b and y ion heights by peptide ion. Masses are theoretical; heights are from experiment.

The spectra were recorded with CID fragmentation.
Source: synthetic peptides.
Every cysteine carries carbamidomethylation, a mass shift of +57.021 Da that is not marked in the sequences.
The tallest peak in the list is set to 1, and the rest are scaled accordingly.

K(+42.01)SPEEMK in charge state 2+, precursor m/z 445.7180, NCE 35
147.1128[0.020] "y1"
258.1448[0.330] "b2"
278.1533[0.190] "y2"
317.1493[0.010] "y5++"
407.1959[0.030] "y3"
484.2402[0.020] "b4"
613.2828[0.140] "b5"
633.2913[1.000] "y5"
720.3232[0.070] "y6"
744.3232[0.030] "b6"

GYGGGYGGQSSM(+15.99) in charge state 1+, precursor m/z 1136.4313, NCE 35
340.1173[0.020] "y3"
392.1565[0.010] "b5"
468.1759[0.060] "y4"
525.1973[0.110] "y5"
555.2198[0.030] "b6"
582.2188[0.320] "y6"
612.2413[0.020] "b7"
669.2627[0.020] "b8"
745.2821[0.180] "y7"
797.3213[0.280] "b9"
802.3036[0.220] "y8"
859.3251[0.220] "y9"
884.3533[0.260] "b10"
916.3465[1.000] "y10"
971.3854[0.280] "b11"
1079.4098[0.030] "y11"

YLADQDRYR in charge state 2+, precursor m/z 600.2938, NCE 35
175.1190[0.050] "y1"
277.1547[0.150] "b2"
338.1823[0.280] "y2"
348.1918[0.050] "b3"
369.1881[1.000] "y5++"
426.7016[0.170] "y6++"
431.7063[0.020] "b7++"
462.2201[0.140] "y7++"
463.2187[0.100] "b4"
494.2834[0.700] "y3"
513.2380[0.020] "b8++"
518.7621[0.110] "y8++"
591.2773[0.280] "b5"
609.3104[0.010] "y4"
706.3043[0.210] "b6"
737.3689[0.070] "y5"
852.3959[0.020] "y6"
862.4053[0.080] "b7"
923.4330[0.040] "y7"
1025.4686[0.120] "b8"

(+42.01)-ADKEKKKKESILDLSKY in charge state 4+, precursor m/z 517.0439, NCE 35
182.0812[0.020] "y1"
205.4430[0.030] "b5+++"
229.0819[0.020] "b2"
255.6497[0.010] "y4++"
310.1761[0.020] "y2"
313.1632[0.110] "y5++"
357.1768[0.010] "b3"
369.7053[0.050] "y6++"
371.7083[0.020] "b6++"
397.2082[0.100] "y3"
399.2238[0.010] "y10+++"
426.2473[0.010] "y7++"
435.7558[0.010] "b7++"
443.2575[0.240] "b11+++"
469.7633[0.020] "y8++"
480.9522[1.000] "b12+++"
484.6205[0.020] "y12+++"
486.2195[0.040] "b4"
499.8033[0.030] "b8++"
510.2922[0.110] "y4"
527.3188[0.030] "y13+++"
556.9892[0.200] "b14+++"
564.3246[0.020] "b9++"
585.9999[0.040] "b15+++"
607.8406[0.050] "b10++"
613.0313[0.010] "y15+++"
614.3144[0.010] "b5"
625.3192[0.320] "y5"
628.6982[0.080] "b16+++"
651.3736[0.040] "y16+++"
662.3796[0.020] "y11++"
664.3826[0.250] "b11++"
720.9247[0.100] "b12++"
726.4271[0.010] "y12++"
738.4033[0.070] "y6"
778.4381[0.070] "b13++"
834.9802[0.020] "b14++"
878.4962[0.070] "b15++"

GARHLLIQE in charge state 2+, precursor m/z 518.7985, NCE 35
276.1190[0.130] "y2"
285.1670[0.020] "b3"
324.7007[0.040] "b6++"
381.2427[0.120] "b7++"
389.2031[0.140] "y3"
422.2259[0.030] "b4"
445.2720[1.000] "b8++"
454.7693[0.040] "y7++"
490.2878[0.010] "y8++"
502.2871[0.080] "y4"
535.3099[0.110] "b5"
615.3712[0.020] "y5"
648.3940[0.290] "b6"
752.4301[0.020] "y6"
761.4781[0.560] "b7"
889.5366[0.020] "b8"

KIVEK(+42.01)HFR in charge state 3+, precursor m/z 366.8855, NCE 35
175.1190[0.030] "y1"
230.1268[0.040] "y3++"
242.1863[0.020] "b2"
315.1795[0.490] "y4++"
322.1874[0.150] "y2"
341.2547[0.010] "b3"
379.7008[0.070] "y5++"
389.2345[0.030] "b6++"
429.2350[0.430] "y6++"
459.2463[0.090] "y3"
462.7687[0.010] "b7++"
470.2973[0.080] "b4"
485.7771[1.000] "y7++"
629.3518[0.020] "y4"
758.3944[0.040] "y5"

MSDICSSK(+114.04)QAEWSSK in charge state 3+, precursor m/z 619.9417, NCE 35
219.0798[0.050] "b2"
234.1448[0.010] "y2"
321.1768[0.040] "y3"
334.1067[0.070] "b3"
418.2009[0.030] "y7++"
447.1908[0.050] "b4"
507.2562[0.100] "y4"
512.2153[0.030] "b8++"
539.2698[0.100] "y8++"
576.2446[0.080] "b9++"
582.7858[0.150] "y9++"
607.2214[0.040] "b5"
611.7632[0.210] "b10++"
636.2988[0.090] "y5"
676.2845[0.040] "b11++"
694.2535[0.020] "b6"
706.3171[0.310] "y11++"
707.3359[0.240] "y6"
762.8592[0.120] "y12++"
769.3242[0.010] "b12++"
781.2855[0.020] "b7"
812.8401[0.050] "b13++"
820.3727[0.470] "y13++"
835.3945[0.140] "y7"
856.3561[0.040] "b14++"
863.8887[1.000] "y14++"
1164.5643[0.010] "y9"

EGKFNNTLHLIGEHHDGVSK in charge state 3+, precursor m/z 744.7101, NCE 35
234.1448[0.032] "y2"
253.1345[0.021] "y5++"
315.1663[0.011] "b3"
345.6639[0.021] "b6++"
390.2347[0.129] "y4"
454.7147[0.021] "y8++"
462.2347[0.043] "b4"
483.2254[0.065] "y9++"
505.2617[0.065] "y5"
521.2593[0.043] "b9++"
539.7675[0.054] "y10++"
576.2776[0.021] "b5"
577.8013[0.043] "b10++"
596.3094[0.129] "y11++"
634.3433[0.032] "b11++"
642.3206[0.118] "y6"
662.8541[0.032] "b12++"
664.8389[0.161] "y12++"
690.3206[0.183] "b6"
721.3810[0.054] "y13++"
727.3754[1.000] "b13++"
771.9048[0.043] "y14++"
779.3795[0.075] "y7"
791.3682[0.032] "b7"
795.9048[0.021] "b14++"
828.9263[0.129] "y15++"
864.4343[0.011] "b15++"
885.9478[0.204] "y16++"
904.4523[0.054] "b8"
908.4221[0.065] "y8"
921.9478[0.065] "b16++"
950.4584[0.043] "b17++"
959.4819[0.419] "y17++"
965.4435[0.269] "y9"
999.9927[0.097] "b18++"
1023.5294[0.097] "y18++"
1041.5112[0.021] "b9"
1043.5087[0.140] "b19++"
1052.0402[0.011] "y19++"
1078.5276[0.194] "y10"
1191.6117[0.075] "y11"
1328.6705[0.011] "y12"

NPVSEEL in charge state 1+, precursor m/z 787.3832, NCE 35
311.1714[0.200] "b3"
398.2034[0.110] "b4"
477.2191[0.040] "y4"
527.2460[0.150] "b5"
576.2875[0.030] "y5"
656.2886[1.000] "b6"
673.3403[0.230] "y6"

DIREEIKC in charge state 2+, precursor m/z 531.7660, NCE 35
179.0485[0.180] "y1"
307.1435[0.080] "y2"
385.2194[0.020] "b3"
417.7105[0.030] "y6++"
420.2275[0.130] "y3"
442.7455[0.020] "b7++"
474.2526[1.000] "y7++"
514.2620[0.080] "b4"
643.3046[0.220] "b5"
678.3127[0.010] "y5"
756.3887[0.350] "b6"
834.4138[0.010] "y6"
884.4836[0.420] "b7"

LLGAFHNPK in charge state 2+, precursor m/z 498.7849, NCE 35
227.1754[0.140] "b2"
244.1656[0.060] "y2"
284.1969[0.080] "b3"
321.6715[0.020] "y5++"
355.2340[0.040] "b4"
357.1901[0.020] "y6++"
358.2085[0.130] "y3"
377.2057[0.020] "b7++"
385.7008[1.000] "y7++"
442.2429[0.400] "y8++"
639.3613[0.120] "b6"
642.3358[0.250] "y5"
713.3729[0.050] "y6"
753.4042[0.110] "b7"
770.3944[0.860] "y7"
850.4570[0.030] "b8"
883.4785[0.050] "y8"

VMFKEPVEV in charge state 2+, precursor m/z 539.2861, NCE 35
231.1162[0.270] "b2"
247.1288[0.090] "y2"
378.1846[0.040] "b3"
416.2253[0.090] "b7++"
424.2316[0.030] "y7++"
443.2500[0.070] "y4"
480.7466[0.740] "b8++"
489.7519[0.090] "y8++"
506.2795[0.060] "b4"
572.2926[0.050] "y5"
635.3221[0.070] "b5"
700.3876[0.110] "y6"
831.4433[0.400] "b7"
847.4560[1.000] "y7"
960.4859[0.200] "b8"
978.4965[0.030] "y8"

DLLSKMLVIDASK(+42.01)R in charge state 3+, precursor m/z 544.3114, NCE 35
175.1190[0.020] "y1"
229.1183[0.230] "b2"
252.1505[0.020] "y4++"
309.6639[0.080] "y5++"
342.2024[0.100] "b3"
345.2245[0.110] "y2"
366.2060[0.470] "y6++"
401.2306[0.030] "b7++"
415.7402[0.100] "y7++"
429.2344[0.030] "b4"
432.2565[0.390] "y3"
450.7648[0.230] "b8++"
472.2822[0.040] "y8++"
503.2936[0.370] "y4"
507.3068[0.560] "b9++"
537.8024[0.020] "y9++"
557.3293[0.020] "b5"
564.8203[0.170] "b10++"
600.3389[0.340] "b11++"
601.8499[0.070] "y10++"
618.3206[0.800] "y5"
643.8549[0.120] "b12++"
645.3659[0.430] "y11++"
688.3698[0.020] "b6"
701.9080[1.000] "y12++"
728.9077[0.040] "b13++"
731.4046[0.220] "y6"
801.4539[0.140] "b7"
830.4730[0.020] "y7"
900.5223[0.610] "b8"
1013.6064[0.080] "b9"
1128.6333[0.010] "b10"

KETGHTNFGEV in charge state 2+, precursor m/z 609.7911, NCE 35
258.1448[0.010] "b2"
304.1503[0.010] "y3"
359.1925[0.010] "b3"
384.6854[0.010] "b7++"
416.2140[0.010] "b4"
451.2187[0.040] "y4"
458.2196[0.050] "b8++"
486.7303[0.060] "b9++"
545.7437[0.010] "y10++"
551.2516[1.000] "b10++"
553.2729[0.120] "b5"
565.2617[0.040] "y5"
654.3206[0.050] "b6"
666.3093[0.040] "y6"
768.3635[0.080] "b7"
803.3682[0.030] "y7"
860.3897[0.030] "y8"
915.4319[0.090] "b8"
961.4374[0.070] "y9"
972.4534[0.060] "b9"
1090.4800[0.050] "y10"
1101.4960[0.020] "b10"